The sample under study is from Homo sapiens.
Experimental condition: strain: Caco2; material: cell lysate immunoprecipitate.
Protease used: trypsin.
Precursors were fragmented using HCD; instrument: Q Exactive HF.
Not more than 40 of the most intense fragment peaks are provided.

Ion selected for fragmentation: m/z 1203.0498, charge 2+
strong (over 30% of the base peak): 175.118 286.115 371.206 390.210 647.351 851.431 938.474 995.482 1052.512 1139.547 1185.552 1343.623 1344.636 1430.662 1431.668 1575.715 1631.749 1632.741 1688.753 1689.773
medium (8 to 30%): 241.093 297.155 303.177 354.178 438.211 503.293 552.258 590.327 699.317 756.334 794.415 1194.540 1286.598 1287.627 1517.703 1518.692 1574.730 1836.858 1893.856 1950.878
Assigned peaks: y1 at 175.12, y3 at 303.18, y4 at 390.21, y5 at 503.29, y6 at 590.33, y7 at 647.35, y8 at 794.42, y9 at 851.43, y10 at 938.47, y11 at 995.48, y12 at 1052.51, y13 at 1139.55, y14 at 1286.60, y15 at 1343.62, y16 at 1430.66, y17 at 1517.70, y18 at 1574.73, y19 at 1631.75, y20 at 1688.75, b5 at 286.12, b7-H2O at 438.21, b9-H2O at 552.26, b10-H2O at 699.32, b11-H2O at 756.33, prec-NH3++ at 1194.54, y15 iso1 at 1344.64, y16 iso1 at 1431.67, y19 iso1 at 1632.74
Best hit: GGGGGIGGGFGGGSSGFSGGSGFGSISGAR
Certainty: 0.99
Modified residues: none
Elemental formula: C100H149N33O37
Monoisotopic mass: 2404.0792 Da
Matched intensity: 73%
Protein: Keratin, type II cytoskeletal 3 (KRT3, P12035)
Neutral mass: 2404.085 Da
Residues whose order the peaks leave open: I6-F10, G28-A29